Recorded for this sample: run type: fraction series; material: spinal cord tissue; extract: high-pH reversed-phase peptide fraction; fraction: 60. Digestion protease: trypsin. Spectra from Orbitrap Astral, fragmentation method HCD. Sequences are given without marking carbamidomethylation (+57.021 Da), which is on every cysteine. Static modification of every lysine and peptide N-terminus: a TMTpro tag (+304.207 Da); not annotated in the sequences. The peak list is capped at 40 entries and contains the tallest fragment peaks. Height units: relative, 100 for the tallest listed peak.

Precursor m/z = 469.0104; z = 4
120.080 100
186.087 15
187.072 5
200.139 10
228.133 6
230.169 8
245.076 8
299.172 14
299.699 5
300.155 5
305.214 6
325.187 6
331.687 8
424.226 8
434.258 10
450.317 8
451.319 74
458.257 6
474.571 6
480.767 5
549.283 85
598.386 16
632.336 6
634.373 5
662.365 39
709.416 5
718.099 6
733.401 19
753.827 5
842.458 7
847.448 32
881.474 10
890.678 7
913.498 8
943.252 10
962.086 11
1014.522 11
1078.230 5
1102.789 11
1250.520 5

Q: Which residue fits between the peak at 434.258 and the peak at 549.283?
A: The residue mass of aspartate (D) is 115.027, which matches the gap of 115.025.

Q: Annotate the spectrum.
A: y1 451.32, y2 598.39, y2^2 299.70, y4 842.46, y5 913.50, b1 434.26, b2 549.28, b3 662.37, b4 733.40, b5 847.45, y3-18 709.42, a3 634.37, int AN 186.09, int AD 187.07, int NL-28 200.14, int NL 228.13, int DE 245.08, int IAN 299.17, int DIA 300.16, Imm-F 120.08, cleaved tag 305.21

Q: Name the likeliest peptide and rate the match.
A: EDIANLADEFK
Confidence: 0.99